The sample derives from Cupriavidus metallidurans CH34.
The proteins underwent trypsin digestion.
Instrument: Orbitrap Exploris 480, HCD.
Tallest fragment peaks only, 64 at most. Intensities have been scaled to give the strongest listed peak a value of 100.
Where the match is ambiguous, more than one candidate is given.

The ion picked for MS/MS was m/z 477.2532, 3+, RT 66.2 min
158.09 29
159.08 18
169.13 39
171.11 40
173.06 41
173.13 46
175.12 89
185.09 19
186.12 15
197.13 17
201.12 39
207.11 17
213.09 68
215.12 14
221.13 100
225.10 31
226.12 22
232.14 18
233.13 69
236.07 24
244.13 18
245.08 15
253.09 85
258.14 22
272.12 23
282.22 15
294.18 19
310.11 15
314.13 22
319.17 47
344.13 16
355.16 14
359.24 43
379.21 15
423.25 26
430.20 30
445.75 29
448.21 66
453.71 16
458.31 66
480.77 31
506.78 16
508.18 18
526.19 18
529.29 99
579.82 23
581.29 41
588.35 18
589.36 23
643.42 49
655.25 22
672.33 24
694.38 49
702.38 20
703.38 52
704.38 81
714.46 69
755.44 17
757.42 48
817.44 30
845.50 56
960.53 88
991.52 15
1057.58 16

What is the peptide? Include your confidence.
DGVTPDMAK(cam)VALR, probability 0.90

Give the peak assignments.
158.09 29 y1-NH3
159.08 18 none
169.13 39 none
171.11 40 none
173.06 41 b2
173.13 46 none
175.12 89 y1
185.09 19 none
186.12 15 none
197.13 17 none
201.12 39 none
207.11 17 none
213.09 68 none
215.12 14 none
221.13 100 none
225.10 31 none
226.12 22 none
232.14 18 none
233.13 69 none
236.07 24 none
244.13 18 a3
245.08 15 none
253.09 85 none
258.14 22 int(GVT)
272.12 23 b3
282.22 15 none
294.18 19 none
310.11 15 none
314.13 22 int(TPD)
319.17 47 none
344.13 16 int(PDM)
355.16 14 b4-H2O
359.24 43 y3
379.21 15 none
423.25 26 y7^2
430.20 30 none
445.75 29 none
448.21 66 none
453.71 16 none
458.31 66 y4
480.77 31 y8^2
506.78 16 none
508.18 18 none
526.19 18 none
529.29 99 y9^2
579.82 23 y10^2
581.29 41 none
588.35 18 none
589.36 23 none
643.42 49 y5
655.25 22 none
672.33 24 none
694.38 49 none
702.38 20 none
703.38 52 none
704.38 81 none
714.46 69 y6
755.44 17 none
757.42 48 none
817.44 30 none
845.50 56 y7
960.53 88 y8
991.52 15 none
1057.58 16 y9

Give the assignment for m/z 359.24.
For m/z 359.24, the assignment is y3: the last 3 residues (ALR), charge 1+.

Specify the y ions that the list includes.
y1, y3, y4, y5, y6, y7, y8, y9 and y10.

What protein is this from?
NADP-dependent fused malic enzyme oxidoreductase phosphotransacetylase (maeB, Q1LQ12), residues 536 to 548.

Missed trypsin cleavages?
No missed cleavages.